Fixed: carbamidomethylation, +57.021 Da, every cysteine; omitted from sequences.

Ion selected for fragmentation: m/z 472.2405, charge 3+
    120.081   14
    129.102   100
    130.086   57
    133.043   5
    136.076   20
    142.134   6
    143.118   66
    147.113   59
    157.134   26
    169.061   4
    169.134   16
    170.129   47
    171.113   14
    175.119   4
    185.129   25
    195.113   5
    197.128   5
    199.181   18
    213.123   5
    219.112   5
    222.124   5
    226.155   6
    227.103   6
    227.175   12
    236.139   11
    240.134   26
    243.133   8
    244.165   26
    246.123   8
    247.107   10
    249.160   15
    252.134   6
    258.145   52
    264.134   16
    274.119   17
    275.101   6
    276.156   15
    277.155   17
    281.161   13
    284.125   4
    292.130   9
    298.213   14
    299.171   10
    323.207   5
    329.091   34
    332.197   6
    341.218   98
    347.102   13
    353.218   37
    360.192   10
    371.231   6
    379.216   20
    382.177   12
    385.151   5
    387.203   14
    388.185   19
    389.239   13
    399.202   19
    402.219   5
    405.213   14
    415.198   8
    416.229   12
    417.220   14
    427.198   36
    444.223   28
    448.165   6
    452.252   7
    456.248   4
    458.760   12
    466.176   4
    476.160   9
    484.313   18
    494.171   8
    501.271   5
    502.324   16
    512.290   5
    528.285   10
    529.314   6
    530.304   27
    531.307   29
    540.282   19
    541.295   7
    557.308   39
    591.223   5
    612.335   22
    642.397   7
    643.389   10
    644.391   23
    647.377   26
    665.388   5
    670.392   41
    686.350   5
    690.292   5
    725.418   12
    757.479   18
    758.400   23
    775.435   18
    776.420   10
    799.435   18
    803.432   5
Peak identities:
F immonium	120.081
y1-H2O	129.102
y1-NH3	130.086
C(cam) immonium	133.043
y1	147.113
b2-H2O	169.061
y3^2	171.113
y2-H2O	226.155
y2	244.165
y3-H2O	323.207
b3-H2O	329.091
y3	341.218
b3	347.102
y4-H2O	452.252
a4	466.176
b4-H2O	476.160
b4	494.171
y5	541.295
b5	591.223
y6	612.335
b6	690.292
y7	725.418
Sequence: EGCFPVLAAEPPK
Certainty: 0.99
Also possible: n/a
Chemical formula: C64H99N15O19S
Calculated monoisotopic mass: 1413.6962 Da
Backbone bonds with an ion: 9 of 12
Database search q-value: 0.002
Protein: Beta-crystallin B1 (CRYBB1, P07318)
Likely interfering peptide: ALLILANGR/2 at m/z 470.80, with y1 175.119, b2 185.129, b3 298.213, y4 417.220, y5 530.304, y6 643.389

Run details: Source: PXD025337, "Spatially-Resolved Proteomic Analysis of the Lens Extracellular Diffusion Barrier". The sample is from Bos taurus. Laser capture microdissection of three cortical regions; soluble and insoluble fractions prepared; reduction, alkylation, Lys-C/trypsin digestion; LC-MS/MS on Q Exactive Plus. Conditions of this sample: material: lens cortex (laser capture microdissected). Proteins were cut into peptides with trypsin. Data were collected with HCD fragmentation on Q Exactive Plus.